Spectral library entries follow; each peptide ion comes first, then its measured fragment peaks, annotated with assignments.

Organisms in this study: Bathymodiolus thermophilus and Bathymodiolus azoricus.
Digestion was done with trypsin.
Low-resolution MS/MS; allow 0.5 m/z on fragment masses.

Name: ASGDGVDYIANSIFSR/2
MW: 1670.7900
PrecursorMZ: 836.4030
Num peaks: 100
260.26 4
269.43 5
370.18 4 b5-18
409.38 11 y3
442.23 4
459.44 5
469.09 13
485.47 11
487.23 15 b6
492.17 9
507.33 4
522.43 10 y4
539.26 4
554.55 5
561.23 6
602.46 19
603.22 4
606.38 4
609.33 11 y5
610.46 7
621.33 5
647.90 5
648.50 6
650.70 5
661.34 5
662.23 6
663.64 5
672.34 6
718.11 5
720.51 11
723.44 15 y6
724.58 11
747.34 13 b8-18
748.47 7 b8-18 M+1
757.40 13 y14^2+
759.43 10
765.36 11 b8
777.50 8 y7-17
778.47 6
779.41 6
783.19 10
794.46 100 y7
795.52 20 y7 M+1
796.69 4
798.89 8
802.17 5
809.98 15
815.43 5
818.34 9
819.57 11
820.34 12
822.97 8
827.27 13 parent-18^2+
828.85 11
857.00 10
860.64 27
878.41 29 b9
879.48 14 b9 M+1
905.22 4
907.57 22 y8
909.30 7
933.49 4
953.45 6
968.53 5
974.33 17
998.62 9
1033.58 9
1040.67 6
1047.38 7
1054.57 4
1055.74 16
1063.54 6 b11
1070.52 18 y9
1088.63 6
1118.53 4
1131.41 13
1162.73 6
1170.06 5
1172.51 15
1185.66 60 y10
1186.72 18 y10 M+1
1187.47 13
1189.49 7
1236.40 10
1246.63 7 b13-17
1247.58 5 b13-17 M+1
1249.58 16
1263.77 4 b13
1264.44 15
1285.54 5
1315.67 6
1321.93 6
1341.82 6 y12
1342.68 5 y12 M+1
1354.90 6
1411.73 4
1447.75 7
1451.56 10
1457.88 5
1481.49 5
Estimated confidence: 0.99